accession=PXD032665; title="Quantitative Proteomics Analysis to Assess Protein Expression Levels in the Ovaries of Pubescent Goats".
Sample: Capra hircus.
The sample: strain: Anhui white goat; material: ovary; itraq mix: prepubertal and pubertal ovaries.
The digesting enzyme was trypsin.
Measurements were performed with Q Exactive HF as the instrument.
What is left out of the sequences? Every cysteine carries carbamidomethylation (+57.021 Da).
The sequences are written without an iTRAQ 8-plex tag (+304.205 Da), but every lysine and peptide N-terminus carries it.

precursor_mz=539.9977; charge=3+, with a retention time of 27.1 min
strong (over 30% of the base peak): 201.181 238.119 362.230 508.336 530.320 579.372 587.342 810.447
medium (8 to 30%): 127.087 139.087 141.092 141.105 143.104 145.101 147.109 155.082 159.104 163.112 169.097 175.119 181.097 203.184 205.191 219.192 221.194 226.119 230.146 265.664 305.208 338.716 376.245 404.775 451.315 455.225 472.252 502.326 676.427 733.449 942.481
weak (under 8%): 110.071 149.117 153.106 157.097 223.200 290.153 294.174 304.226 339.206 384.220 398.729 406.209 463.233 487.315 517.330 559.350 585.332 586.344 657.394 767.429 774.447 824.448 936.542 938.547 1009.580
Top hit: AKPQIPAER - 0.98
Modifications: only the fixed ones; Formula: C58[13C]14H124N20[15N]2O19; Calculated monoisotopic mass: 1616.9823 Da; Precursor mass error: -6.8 ppm; Explained intensity: 19%; Cleavages seen: 5 of 8; Measured neutral mass: 1616.971 Da; Residues the ladder does not order: P3-Q4, P6-E8
Matched peaks: y1 at 175.119, y4 at 472.252, y5 at 585.332, y7 at 810.447, b1 at 376.245, b2++ at 404.775, b4++ at 517.330, y4-NH3 at 455.225, b4-H2O++ at 508.336, cleaved tag at 305.208